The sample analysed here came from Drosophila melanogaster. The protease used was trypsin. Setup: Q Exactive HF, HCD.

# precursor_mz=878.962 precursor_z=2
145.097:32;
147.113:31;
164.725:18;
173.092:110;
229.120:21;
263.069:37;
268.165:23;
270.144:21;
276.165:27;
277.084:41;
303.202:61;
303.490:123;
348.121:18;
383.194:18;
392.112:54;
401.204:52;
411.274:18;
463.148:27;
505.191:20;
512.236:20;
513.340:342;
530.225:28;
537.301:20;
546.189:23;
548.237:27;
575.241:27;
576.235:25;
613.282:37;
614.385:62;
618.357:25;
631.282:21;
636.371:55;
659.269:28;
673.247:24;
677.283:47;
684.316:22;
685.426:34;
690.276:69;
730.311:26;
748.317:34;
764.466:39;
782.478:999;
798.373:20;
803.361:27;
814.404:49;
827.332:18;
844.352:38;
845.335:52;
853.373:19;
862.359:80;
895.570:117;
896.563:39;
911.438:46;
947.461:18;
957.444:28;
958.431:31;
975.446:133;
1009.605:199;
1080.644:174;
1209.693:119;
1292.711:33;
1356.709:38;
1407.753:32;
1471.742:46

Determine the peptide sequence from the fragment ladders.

The precursor, m/z 878.962 with charge state 2+, has neutral mass 1755.909 Da.

The y ions, taken from the C-terminus, build up from water plus a proton (19.018):
y1 147.113: +128.095 = K
y? 303.202: +156.089 = perhaps R, or G + V (order unknown)
y? 513.340: +210.138 = perhaps L/I + P (order unknown)
y? 614.385: +101.045 = T
y? 685.426: +71.041 = A
y? 782.478: +97.052 = P
y? 895.570: +113.092 = L/I
y? 1009.605: +114.035 = N
y? 1080.644: +71.039 = A
y? 1209.693: +129.049 = E
y? 1356.709: +147.016 = M(+15.99)
y? 1471.742: +115.033 = D
From the end of the y ladder to the whole peptide (MH+): 285.17 = residues not identified by this step

The b series goes from the N-terminus, and its starting value is a proton (1.007):
b2 173.092: +172.085 = perhaps A + T (order unknown)
b4 401.204: +228.112 = perhaps D + L/I, or E + V, or M + P (order unknown)
b5 548.237: +147.033 = M(+15.99)
b6 677.283: +129.046 = E
b7 748.317: +71.034 = A
b8 862.359: +114.042 = N
b9 975.446: +113.087 = L/I

Across the two ladders, b 173.092 to the complement of y 1471.742: 113.09 = L/I

So far the sequence reads [172.085 Da]LDM(ox)EANLPAT[210.138 Da][156.089 Da]K, with masses in place of the unread parts. Any L could be I.

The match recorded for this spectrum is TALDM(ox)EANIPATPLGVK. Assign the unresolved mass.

- TA: calculated 172.085, observed 172.085
- PL: calculated 210.137, observed 210.138
- GV: calculated 156.090, observed 156.089
Peptide mass: 1755.908 Da (calculated).

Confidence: high
What each peak is: 145.097 is a2, 147.113 is y1, 173.092 is b2, 229.120 is int. LD, 263.069 is int. DM(ox), 268.165 is b3-H2O, 270.144 is int. PAT, 277.084 is int. M(ox)E, 303.202 is y3, 348.121 is int. M(ox)EA, 383.194 is b4-H2O, 392.112 is int. DM(ox)E, 401.204 is b4, 463.148 is int. DM(ox)EA, 513.340 is y5, 530.225 is b5-H2O, 537.301 is int. PATPLG, 548.237 is b5, 613.282 is b6-CH4SO, 614.385 is y6, 659.269 is b6-H2O, 677.283 is b6, 684.316 is b7-CH4SO, 685.426 is y7, 730.311 is b7-H2O, 748.317 is b7, 764.466 is y8-H2O, 782.478 is y8, 844.352 is b8-H2O, 845.335 is b8-NH3, 862.359 is b8, 895.570 is y9, 957.444 is b9-H2O, 958.431 is b9-NH3, 975.446 is b9, 1009.605 is y10, 1080.644 is y11, 1209.693 is y12, 1356.709 is y13, 1407.753 is y14-CH4SO, 1471.742 is y14